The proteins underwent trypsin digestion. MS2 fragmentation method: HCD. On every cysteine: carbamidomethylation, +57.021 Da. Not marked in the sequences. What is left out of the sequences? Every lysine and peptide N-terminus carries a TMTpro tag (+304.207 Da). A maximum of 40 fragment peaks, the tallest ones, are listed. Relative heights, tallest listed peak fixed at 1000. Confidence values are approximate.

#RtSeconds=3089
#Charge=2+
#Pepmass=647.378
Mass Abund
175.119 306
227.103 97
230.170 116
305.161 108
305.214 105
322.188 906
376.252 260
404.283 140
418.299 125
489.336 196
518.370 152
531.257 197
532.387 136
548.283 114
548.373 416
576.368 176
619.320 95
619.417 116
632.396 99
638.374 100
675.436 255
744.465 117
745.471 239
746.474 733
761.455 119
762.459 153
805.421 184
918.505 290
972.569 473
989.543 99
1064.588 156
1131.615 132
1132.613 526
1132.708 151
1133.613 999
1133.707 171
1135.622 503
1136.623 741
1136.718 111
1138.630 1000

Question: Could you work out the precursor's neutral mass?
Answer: The expression (m/z − 1.00728) × 2 evaluates to 1292.741 Da.

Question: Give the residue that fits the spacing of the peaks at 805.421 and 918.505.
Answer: With a residue mass of 113.084, leucine or isoleucine (L/I) matches the gap of 113.084.

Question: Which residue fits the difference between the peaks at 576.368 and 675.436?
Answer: The spacing of 99.068 matches valine (V), whose residue mass is 99.068.

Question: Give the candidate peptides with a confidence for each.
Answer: ALSVAPEFR (99%)

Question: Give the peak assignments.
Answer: 175.12 y1, 322.19 y2, 548.28 y4, 619.32 y5, 805.42 y7, 918.51 y8, 376.25 b1, 489.34 b2, 576.37 b3, 675.44 b4, 746.47 b5, 972.57 b7, 305.16 y2-NH3, 531.26 y4-NH3, 548.37 a3, 638.37 precursor-H2O++, 227.10 PE internal, 305.21 whole tag

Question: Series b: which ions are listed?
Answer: b1, b2, b3, b4, b5 and b7.